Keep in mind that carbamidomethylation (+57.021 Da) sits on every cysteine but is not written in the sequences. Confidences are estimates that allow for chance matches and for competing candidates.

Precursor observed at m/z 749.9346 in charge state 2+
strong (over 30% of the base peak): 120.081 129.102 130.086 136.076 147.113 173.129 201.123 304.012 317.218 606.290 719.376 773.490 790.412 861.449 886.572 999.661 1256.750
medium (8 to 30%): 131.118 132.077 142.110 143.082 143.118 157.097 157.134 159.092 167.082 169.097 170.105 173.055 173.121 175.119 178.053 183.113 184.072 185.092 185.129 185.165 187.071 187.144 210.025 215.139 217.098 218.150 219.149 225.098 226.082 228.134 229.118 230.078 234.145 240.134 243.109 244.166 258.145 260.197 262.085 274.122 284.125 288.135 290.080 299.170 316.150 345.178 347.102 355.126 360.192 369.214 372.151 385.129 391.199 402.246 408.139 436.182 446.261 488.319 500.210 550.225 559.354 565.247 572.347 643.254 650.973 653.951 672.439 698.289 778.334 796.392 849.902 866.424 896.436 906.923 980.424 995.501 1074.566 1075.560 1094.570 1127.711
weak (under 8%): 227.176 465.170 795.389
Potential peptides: {"NQEQLLTLASILR": "99%"}
PTMs: none | Elemental formula: C65H115N19O21 | Theoretical neutral mass: 1497.8515 Da | Error: +2.1 ppm | Explained intensity: 19% | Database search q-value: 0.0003 | Protein: Heme-binding protein 2 (HEBP2, Q9Y5Z4) | Position in protein: 151-163 | Protein's organism: Homo sapiens
Peaks accounted for: 175.12: y1, 225.10: b2-H2O, 226.08: b2-NH3, 243.11: b2, 355.13: b3-NH3, 372.15: b3, 488.32: y4, 500.21: b4, 559.35: y5, 672.44: y6, 773.49: y7, 886.57: y8, 999.66: y9, 1127.71: y10, 1256.75: y11

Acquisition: The sample under study is from Homo sapiens. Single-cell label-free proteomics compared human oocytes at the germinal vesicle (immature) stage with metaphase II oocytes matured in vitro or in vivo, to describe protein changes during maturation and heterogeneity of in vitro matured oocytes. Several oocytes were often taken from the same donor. Sample details: material: oocyte (single cell); time: metaphase II; treatment: in vitro maturation. The protease here was trypsin. Peptides were fragmented with HCD and the spectra were recorded on Q Exactive HF.